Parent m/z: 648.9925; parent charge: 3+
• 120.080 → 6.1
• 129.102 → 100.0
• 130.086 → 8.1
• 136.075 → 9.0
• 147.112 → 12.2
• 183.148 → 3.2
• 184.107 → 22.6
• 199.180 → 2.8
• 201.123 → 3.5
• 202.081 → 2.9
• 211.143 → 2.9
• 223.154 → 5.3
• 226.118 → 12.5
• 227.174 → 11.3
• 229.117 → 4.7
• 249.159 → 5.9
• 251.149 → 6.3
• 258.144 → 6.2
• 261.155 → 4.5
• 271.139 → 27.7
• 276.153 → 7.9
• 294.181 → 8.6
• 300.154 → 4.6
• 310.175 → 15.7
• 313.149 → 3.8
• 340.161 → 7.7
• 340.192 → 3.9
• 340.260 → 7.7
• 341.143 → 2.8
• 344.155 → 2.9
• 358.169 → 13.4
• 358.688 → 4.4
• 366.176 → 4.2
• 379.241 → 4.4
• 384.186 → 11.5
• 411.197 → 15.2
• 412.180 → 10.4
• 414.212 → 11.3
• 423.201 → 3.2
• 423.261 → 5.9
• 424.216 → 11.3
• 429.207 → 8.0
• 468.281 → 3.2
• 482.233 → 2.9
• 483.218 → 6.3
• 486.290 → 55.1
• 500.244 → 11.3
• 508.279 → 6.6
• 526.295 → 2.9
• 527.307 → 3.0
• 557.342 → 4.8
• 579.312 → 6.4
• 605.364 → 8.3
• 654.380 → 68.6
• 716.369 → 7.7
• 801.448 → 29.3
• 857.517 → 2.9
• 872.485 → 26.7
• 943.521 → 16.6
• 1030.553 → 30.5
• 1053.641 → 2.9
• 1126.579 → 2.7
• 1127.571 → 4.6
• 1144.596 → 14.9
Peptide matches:
* YLHIC(pam)ANETIHGVEFK (prob. 0.35)
* something unlisted (prob. 0.65)
Observed mass: 1943.956 Da
Peak identities:
• 120.080 → 6.1 <imm F>
• 129.102 → 100.0 <y1-H2O>
• 130.086 → 8.1 <y1-NH3>
• 136.075 → 9.0 <imm Y>
• 147.112 → 12.2 <y1>
• 183.148 → 3.2 <?>
• 184.107 → 22.6 <?>
• 199.180 → 2.8 <?>
• 201.123 → 3.5 <?>
• 202.081 → 2.9 <?>
• 211.143 → 2.9 <?>
• 223.154 → 5.3 <?>
• 226.118 → 12.5 <?>
• 227.174 → 11.3 <?>
• 229.117 → 4.7 <?>
• 249.159 → 5.9 <a2>
• 251.149 → 6.3 <?>
• 258.144 → 6.2 <?>
• 261.155 → 4.5 <?>
• 271.139 → 27.7 <?>
• 276.153 → 7.9 <?>
• 294.181 → 8.6 <y2>
• 300.154 → 4.6 <?>
• 310.175 → 15.7 <?>
• 313.149 → 3.8 <?>
• 340.161 → 7.7 <?>
• 340.192 → 3.9 <?>
• 340.260 → 7.7 <?>
• 341.143 → 2.8 <?>
• 344.155 → 2.9 <?>
• 358.169 → 13.4 <?>
• 358.688 → 4.4 <y6++>
• 366.176 → 4.2 <?>
• 379.241 → 4.4 <?>
• 384.186 → 11.5 <?>
• 411.197 → 15.2 <?>
• 412.180 → 10.4 <?>
• 414.212 → 11.3 <b3>
• 423.201 → 3.2 <?>
• 423.261 → 5.9 <?>
• 424.216 → 11.3 <?>
• 429.207 → 8.0 <?>
• 468.281 → 3.2 <?>
• 482.233 → 2.9 <?>
• 483.218 → 6.3 <?>
• 486.290 → 55.1 <?>
• 500.244 → 11.3 <?>
• 508.279 → 6.6 <?>
• 526.295 → 2.9 <?>
• 527.307 → 3.0 <?>
• 557.342 → 4.8 <?>
• 579.312 → 6.4 <y5>
• 605.364 → 8.3 <?>
• 654.380 → 68.6 <?>
• 716.369 → 7.7 <y6>
• 801.448 → 29.3 <?>
• 857.517 → 2.9 <?>
• 872.485 → 26.7 <?>
• 943.521 → 16.6 <?>
• 1030.553 → 30.5 <?>
• 1053.641 → 2.9 <?>
• 1126.579 → 2.7 <?>
• 1127.571 → 4.6 <?>
• 1144.596 → 14.9 <?>

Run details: This one is from Arabidopsis thaliana. Conditions of this sample: material: anthers; time: flower stage 12-15; extract: immunoprecipitate. Proteolysis: trypsin. MS2 spectra: HCD, acquired on LTQ.